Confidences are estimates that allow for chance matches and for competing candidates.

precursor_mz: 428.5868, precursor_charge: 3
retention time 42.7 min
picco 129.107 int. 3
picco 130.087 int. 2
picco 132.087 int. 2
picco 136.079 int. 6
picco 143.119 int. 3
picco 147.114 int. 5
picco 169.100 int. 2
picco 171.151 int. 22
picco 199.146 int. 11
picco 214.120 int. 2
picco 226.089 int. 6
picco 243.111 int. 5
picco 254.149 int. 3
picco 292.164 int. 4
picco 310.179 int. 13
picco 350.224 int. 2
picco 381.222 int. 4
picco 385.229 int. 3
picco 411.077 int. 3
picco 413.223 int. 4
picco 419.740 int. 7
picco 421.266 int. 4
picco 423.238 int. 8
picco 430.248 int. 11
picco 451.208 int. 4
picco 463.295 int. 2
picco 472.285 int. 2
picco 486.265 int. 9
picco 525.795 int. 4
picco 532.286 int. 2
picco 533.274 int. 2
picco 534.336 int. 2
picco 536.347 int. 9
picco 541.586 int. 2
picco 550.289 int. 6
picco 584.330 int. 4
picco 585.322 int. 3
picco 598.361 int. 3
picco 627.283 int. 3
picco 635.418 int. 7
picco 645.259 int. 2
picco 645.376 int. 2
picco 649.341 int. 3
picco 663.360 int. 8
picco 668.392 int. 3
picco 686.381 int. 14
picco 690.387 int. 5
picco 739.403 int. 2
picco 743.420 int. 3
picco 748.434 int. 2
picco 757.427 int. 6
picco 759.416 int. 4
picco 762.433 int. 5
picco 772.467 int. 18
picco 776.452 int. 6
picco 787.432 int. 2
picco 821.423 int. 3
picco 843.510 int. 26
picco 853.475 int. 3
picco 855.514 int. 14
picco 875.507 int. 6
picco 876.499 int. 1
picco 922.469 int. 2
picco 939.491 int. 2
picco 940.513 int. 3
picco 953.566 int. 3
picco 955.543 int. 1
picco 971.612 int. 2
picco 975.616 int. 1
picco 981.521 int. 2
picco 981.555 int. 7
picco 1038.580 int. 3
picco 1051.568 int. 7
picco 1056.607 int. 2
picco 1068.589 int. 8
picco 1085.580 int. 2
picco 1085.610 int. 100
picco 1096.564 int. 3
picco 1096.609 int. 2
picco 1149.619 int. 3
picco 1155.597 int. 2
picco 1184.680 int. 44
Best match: VVNQAHVLIYK (very strong)
Modified residues: none; Share of listed intensity explained: 55%; Backbone bonds with an ion: 8 of 10; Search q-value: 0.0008; Measured neutral mass: 1282.739 Da
Annotated peaks:
* 130.087 = y1-NH3
* 147.114 = y1
* 171.151 = a2
* 199.146 = b2
* 214.120 = internal VN
* 243.111 = internal NQ
* 292.164 = y2-H2O
* 310.179 = y2
* 423.238 = b4-H2O
* 451.208 = internal NQAH
* 536.347 = y4
* 584.330 = y10-NH3++
* 635.418 = y5
* 649.341 = b6
* 772.467 = y6
* 843.510 = y7
* 1068.589 = y9-NH3
* 1085.610 = y9
* 1184.680 = y10

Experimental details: Derived from Arabidopsis thaliana. The study asks whether lipid droplets take part in plant immunity. Lipid droplets were isolated from Arabidopsis leaves infected with Pseudomonas syringae pv. tomato DC3000 avrRpm1 (24 h and 72 h) and from senescent leaves, and their proteomes were analysed. Only one run is deposited. Recorded for this sample: material: leaf lipid droplets. Digestion enzyme: trypsin. The instrument used was TripleTOF 5600.